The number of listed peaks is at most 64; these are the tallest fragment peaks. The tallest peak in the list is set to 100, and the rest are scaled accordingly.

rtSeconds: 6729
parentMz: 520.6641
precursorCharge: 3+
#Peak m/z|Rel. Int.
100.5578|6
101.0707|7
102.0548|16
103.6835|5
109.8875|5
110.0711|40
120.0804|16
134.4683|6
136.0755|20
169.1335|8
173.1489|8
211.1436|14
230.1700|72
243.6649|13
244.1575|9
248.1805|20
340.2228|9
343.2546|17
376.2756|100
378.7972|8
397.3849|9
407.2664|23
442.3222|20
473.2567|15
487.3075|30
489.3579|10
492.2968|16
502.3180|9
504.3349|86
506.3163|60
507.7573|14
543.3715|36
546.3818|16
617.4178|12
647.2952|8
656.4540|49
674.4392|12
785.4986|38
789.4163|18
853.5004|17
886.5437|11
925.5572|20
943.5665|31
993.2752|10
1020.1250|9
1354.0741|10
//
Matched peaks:
- 376.2756: y1 +K[+229.1629]
- 504.3349: y2 +Q
- 617.4178: y3 +I
- 674.4392: y4 +G
- 343.2546: b1 +[+229.1629]-L
- 442.3222: b2 +V
- 543.3715: b3 +T
- 656.4540: b4 +L
- 785.4986: b5 +E
- 886.5437: b6 +T
- 943.5665: b7 +G
- 487.3075: y2-NH3
- 244.1575: y2-NH3++
- 925.5572: b7-H2O
- 101.0707: imm Q
- 102.0548: imm E
- 230.1700: intact tag
Suggested sequence: [+229.1629]-LVTLETGIQK[+229.1629]
Match probability: 0.99

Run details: Material from Felis catus was analysed. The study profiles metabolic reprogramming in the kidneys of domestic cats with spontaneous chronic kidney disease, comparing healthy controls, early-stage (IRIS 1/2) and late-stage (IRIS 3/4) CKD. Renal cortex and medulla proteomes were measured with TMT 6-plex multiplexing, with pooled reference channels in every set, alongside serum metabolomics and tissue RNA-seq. Conditions of this sample: material: kidney medulla. Protein cleavage by trypsin. Instrument = Orbitrap Fusion Lumos.